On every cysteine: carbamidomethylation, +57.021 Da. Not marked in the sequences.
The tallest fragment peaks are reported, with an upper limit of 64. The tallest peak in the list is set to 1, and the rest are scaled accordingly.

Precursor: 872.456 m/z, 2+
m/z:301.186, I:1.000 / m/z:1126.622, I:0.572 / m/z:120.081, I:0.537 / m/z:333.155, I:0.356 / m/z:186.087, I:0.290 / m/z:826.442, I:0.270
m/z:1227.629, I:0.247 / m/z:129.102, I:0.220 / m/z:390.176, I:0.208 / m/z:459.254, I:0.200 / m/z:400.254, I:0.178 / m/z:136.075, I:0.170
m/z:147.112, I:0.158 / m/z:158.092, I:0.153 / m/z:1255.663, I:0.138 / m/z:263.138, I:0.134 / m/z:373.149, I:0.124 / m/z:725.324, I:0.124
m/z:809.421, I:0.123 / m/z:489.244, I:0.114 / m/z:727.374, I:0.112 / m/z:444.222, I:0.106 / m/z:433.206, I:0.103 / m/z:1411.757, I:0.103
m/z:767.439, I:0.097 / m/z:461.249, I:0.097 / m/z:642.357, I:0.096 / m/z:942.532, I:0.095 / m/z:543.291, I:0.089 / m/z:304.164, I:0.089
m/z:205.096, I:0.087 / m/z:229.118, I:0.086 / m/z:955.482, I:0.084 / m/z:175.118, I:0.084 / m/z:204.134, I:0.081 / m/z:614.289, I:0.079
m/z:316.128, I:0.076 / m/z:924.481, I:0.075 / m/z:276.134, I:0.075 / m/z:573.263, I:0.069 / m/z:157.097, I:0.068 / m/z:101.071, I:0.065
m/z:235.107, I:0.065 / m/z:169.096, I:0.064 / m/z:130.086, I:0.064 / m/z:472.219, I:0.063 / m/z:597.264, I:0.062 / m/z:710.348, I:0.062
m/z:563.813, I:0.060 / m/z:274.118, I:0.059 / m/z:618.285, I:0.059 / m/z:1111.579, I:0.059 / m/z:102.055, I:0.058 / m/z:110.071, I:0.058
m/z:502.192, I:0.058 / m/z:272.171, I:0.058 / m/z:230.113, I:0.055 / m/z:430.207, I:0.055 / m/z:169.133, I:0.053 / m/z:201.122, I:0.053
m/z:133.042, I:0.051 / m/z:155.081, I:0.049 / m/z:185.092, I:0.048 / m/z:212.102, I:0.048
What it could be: {"NAFGVEPSPANFIVPGK": "99%"}
Monoisotopic mass: 1742.8992 Da
Share of listed intensity explained: 69%
Cleavages seen: 10 of 16
Observed mass: 1742.897 Da
Residues whose order the peaks leave open: N1-A2, P7-S8, P9-I13
Peak identities: y1 +K 147.112, y2 +G 204.134, y3 +P 301.186, y4 +V 400.254, y9 942.532, y11 +PS 1126.622, y11(2+) 563.813, y12 +E 1255.663, y14 +GV 1411.757, b2 +NA 186.087, b3 +F 333.155, b4 +G 390.176, b5 +V 489.244, b6 +E 618.285, y1-H2O 129.102, y1-NH3 130.086, b3-NH3 316.128, b4-NH3 373.149, b5-NH3 472.219, a2 158.092, a5 461.249, int. PG 155.081, int. GV 157.097, int. PA 169.096, int. PS 185.092, int. VE-CO 201.122, int. FG 205.096, int. VE 229.118, int. AFG 276.134, int. FGV 304.164, int. PANF 430.207, int. FGVE 433.206, int. PANFI 543.291, int. PSPANF 614.289, int. PANFIV 642.357, Imm-E 102.055, Imm-F 120.081

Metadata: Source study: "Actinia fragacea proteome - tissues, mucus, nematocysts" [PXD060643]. The material is from Actinia fragacea. Conditions of this sample: material: nematocysts; extract: SDT buffer protein extract, trypsin digest. Proteolysis was carried out with trypsin. Instrument of acquisition: Q Exactive HF.